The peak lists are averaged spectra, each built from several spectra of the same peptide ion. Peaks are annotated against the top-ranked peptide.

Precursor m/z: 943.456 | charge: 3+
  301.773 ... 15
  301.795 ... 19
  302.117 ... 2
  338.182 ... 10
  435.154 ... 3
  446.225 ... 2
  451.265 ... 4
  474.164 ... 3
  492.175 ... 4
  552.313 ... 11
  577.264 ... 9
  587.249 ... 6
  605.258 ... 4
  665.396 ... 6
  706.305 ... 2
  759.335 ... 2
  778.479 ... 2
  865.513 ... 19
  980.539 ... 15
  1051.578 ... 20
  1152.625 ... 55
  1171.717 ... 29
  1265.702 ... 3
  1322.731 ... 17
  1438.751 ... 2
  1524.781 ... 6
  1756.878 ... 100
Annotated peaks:
- 338.182: y2
- 451.265: y3
- 552.313: y4
- 665.396: y5
- 778.479: y6
- 865.513: y7
- 980.539: y8
- 1051.578: y9
- 1152.625: y10
- 1265.702: y11
- 1322.731: y12
- 1524.781: y14
- 1756.878: y16
- 435.154: int. MTSD
Proposed sequence: H[+79.9663]QLLDEQKMTSDGITADSLLTIYR (0.99)
Chemical formula: C118H195N32O44PS | Monoisotopic mass: 2827.3463 Da | Share of listed intensity explained: 74%

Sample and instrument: The sample analysed here came from Escherichia coli. Fragment ions were generated by HCD.